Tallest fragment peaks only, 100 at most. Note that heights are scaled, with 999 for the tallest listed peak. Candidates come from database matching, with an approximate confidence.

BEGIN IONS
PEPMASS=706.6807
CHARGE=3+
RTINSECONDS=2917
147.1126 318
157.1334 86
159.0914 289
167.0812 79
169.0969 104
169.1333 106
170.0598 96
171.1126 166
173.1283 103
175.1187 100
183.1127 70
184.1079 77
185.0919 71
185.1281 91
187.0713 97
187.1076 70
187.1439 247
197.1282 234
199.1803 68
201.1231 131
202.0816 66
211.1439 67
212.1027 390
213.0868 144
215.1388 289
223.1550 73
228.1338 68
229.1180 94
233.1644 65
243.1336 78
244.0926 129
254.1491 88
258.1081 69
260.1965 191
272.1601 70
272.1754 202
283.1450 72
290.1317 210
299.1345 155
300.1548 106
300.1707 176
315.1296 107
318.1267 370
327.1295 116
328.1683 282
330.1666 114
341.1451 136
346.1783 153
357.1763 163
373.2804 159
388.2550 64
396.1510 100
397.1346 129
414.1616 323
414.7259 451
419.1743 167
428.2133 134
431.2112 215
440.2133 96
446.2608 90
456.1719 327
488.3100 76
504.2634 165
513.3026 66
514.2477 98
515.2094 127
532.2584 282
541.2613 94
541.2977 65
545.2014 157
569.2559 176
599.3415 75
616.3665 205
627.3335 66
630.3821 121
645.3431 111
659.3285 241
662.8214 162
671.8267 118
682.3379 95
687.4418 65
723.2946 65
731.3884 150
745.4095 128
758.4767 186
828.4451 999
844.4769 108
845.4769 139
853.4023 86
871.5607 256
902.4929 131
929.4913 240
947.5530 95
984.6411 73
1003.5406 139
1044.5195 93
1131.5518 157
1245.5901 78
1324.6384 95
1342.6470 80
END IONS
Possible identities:
  LTMWIMPNSDTPDQDLLK (prob. 0.99)
Modifications: none; Formula: C93H148N22O30S2; Monoisotopic mass: 2117.0173 Da; Precursor error: +1.4 ppm; Bond coverage: 16 of 17; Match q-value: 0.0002; Source protein: Extracellular solute-binding protein family 1 (Cthe_1020, A3DE73); Protein positions: 52-69; Taxon: Acetivibrio thermocellus; Neutral mass: 2117.020 Da; Order not shown by the fragments: L1-T2
Fragment ions:
147.1126,y1
260.1965,y2
373.2804,y3
187.1439,y3 2+
488.3100,y4
616.3665,y5
731.3884,y6
828.4451,y7
414.7259,y7 2+
929.4913,y8
1044.5195,y9
1131.5518,y10
1245.5901,y11
1342.6470,y12
671.8267,y12 2+
215.1388,b2
346.1783,b3
532.2584,b4
645.3431,b5
599.3415,y5-NH3
300.1707,y5-NH3 2+
1324.6384,y12-H2O
662.8214,y12-H2O 2+
197.1282,b2-H2O
328.1683,b3-H2O
514.2477,b4-H2O
627.3335,b5-H2O
504.2634,a4
299.1345,internal PNS
341.1451,internal PDQ
357.1763,internal QDL
414.1616,internal PNSD
419.1743,internal TMW
431.2112,internal MWI
456.1719,internal PDQD
515.2094,internal PNSDT
569.2559,internal PDQDL
682.3379,internal PDQDLL
159.0914,immonium W

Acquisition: Sample details: organism: SEM1b microbial consortium (Ruminiclostridium thermocellum, Coprothermobacter proteolyticus, Methanothermobacter thermautotrophicus and others); material: cells from culture; medium: spruce cellulose medium; time: 13 h. The digestion used trypsin. Run on Q Exactive, fragmented with HCD.